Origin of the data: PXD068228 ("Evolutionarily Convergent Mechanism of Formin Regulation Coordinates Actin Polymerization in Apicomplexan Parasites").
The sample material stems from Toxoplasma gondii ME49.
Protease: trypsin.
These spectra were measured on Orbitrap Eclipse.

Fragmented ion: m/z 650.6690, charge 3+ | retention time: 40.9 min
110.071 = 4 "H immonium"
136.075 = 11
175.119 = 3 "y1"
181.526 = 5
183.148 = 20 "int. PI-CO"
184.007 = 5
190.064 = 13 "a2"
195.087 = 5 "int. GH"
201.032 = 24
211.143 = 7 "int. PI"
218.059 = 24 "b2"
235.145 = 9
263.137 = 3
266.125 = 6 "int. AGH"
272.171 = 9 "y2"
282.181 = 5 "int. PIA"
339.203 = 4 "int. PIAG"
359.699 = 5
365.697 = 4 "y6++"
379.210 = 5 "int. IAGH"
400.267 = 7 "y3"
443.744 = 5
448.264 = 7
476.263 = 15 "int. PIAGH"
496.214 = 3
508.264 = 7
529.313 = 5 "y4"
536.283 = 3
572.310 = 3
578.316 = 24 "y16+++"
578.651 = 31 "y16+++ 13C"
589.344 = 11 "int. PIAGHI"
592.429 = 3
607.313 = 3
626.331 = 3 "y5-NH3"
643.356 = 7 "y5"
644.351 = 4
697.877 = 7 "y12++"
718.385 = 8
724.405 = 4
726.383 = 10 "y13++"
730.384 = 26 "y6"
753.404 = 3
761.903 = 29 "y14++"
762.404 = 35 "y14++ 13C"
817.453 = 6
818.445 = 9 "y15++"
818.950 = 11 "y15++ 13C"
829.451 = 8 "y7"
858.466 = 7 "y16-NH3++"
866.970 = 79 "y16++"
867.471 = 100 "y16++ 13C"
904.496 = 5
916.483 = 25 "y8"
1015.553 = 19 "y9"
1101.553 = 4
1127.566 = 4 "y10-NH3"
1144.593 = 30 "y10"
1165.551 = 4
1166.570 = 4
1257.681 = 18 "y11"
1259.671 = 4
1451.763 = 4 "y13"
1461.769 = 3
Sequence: GC[Carbamidomethyl]PIAGHIEVSVSNEKPR
Match confidence: firm
Formula: C82H136N26O27S
Error: +3.2 ppm
Backbone bonds with an ion: 16 of 17
Source protein: MIR domain-containing protein (TGME49_228630, S8GFY7)
Precursor neutral mass: 1948.985 Da